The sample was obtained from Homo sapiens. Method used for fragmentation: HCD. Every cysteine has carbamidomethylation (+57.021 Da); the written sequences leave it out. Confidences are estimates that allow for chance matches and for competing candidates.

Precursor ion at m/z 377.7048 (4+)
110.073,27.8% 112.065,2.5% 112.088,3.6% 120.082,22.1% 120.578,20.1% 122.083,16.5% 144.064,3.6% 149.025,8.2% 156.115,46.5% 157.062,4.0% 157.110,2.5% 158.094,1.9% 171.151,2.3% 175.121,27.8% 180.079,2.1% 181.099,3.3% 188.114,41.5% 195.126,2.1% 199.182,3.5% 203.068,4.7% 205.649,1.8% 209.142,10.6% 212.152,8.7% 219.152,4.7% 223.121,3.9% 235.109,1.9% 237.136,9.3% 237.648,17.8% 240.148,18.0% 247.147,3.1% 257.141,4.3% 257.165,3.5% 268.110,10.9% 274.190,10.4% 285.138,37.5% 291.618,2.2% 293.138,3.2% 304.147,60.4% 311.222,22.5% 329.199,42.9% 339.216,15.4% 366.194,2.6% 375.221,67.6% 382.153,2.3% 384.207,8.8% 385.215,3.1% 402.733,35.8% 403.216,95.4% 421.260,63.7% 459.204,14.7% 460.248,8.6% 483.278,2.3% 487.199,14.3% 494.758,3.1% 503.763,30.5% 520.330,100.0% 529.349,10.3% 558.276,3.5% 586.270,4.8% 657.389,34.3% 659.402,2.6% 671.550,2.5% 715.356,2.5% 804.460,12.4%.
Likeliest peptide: RM[Oxidation]VVSDFHVFVR (prob. 99%)
PTMs: oxidation on M2; Intensity explained: 74%; Protein: Monoglyceride lipase (MGLL, Q99685); Position in protein: 87-98; Species: Homo sapiens; Residues whose order the peaks leave open: R1-M2
Peak annotations:
110.073  imm H
112.088  imm R-NH3
120.082  imm F
144.064  b2-NH3++
157.110  y1-H2O
158.094  y1-NH3
175.121  y1
203.068  int. SD
209.142  int. HV-CO
219.152  int. VF-CO
237.136  int. HV
240.148  b2-CH4SO
247.147  int. VF
257.141  int. FH-CO
257.165  y2-NH3
274.190  y2
285.138  int. FH
304.147  b2
329.199  y5++
339.216  b3-CH4SO
375.221  a3
384.207  int. FHV
402.733  y6++
403.216  b3
421.260  y3
460.248  y7++
483.278  int. HVFV
487.199  int. SDFH
494.758  y8-H2O++
503.763  y8++
520.330  y4
657.389  y5
804.460  y6